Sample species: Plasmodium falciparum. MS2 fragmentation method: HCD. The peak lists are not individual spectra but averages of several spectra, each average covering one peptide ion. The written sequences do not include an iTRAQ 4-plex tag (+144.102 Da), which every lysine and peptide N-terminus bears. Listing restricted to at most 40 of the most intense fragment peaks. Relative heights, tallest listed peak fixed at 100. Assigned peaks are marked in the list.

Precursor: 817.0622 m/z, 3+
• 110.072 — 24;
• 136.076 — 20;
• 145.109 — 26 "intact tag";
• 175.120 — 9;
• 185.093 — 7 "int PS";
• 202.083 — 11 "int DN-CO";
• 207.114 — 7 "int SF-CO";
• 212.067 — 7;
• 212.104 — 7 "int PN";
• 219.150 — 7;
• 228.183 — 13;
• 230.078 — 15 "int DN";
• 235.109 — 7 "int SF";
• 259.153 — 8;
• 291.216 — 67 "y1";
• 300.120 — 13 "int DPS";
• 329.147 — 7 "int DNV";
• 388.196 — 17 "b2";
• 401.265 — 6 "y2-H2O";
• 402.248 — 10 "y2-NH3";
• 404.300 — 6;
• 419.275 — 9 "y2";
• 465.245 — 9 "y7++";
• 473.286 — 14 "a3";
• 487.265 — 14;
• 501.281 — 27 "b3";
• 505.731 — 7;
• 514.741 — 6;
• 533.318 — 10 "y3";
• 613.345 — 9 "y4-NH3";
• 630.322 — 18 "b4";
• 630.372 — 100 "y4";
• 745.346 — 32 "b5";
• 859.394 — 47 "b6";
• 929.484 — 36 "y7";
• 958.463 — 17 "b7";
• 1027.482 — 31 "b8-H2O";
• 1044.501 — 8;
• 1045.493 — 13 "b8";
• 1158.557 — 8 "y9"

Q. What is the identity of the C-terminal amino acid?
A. K, that is, lysine.

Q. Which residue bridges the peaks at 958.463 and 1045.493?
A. Measured gap 87.030 versus residue mass 87.032: a match to serine (S).

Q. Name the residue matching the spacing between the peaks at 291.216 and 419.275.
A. For a gap of 128.059, the match is glutamine (Q), with residue mass 128.059.

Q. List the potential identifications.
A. ENIEDNVSFVNDPSDPNQK (99%)

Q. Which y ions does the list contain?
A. y1, y2, y3, y4, y7 and y9.

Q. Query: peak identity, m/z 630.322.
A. The m/z 630.322 peak is b4, meaning the first 4 residues (ENIE), charge 1+.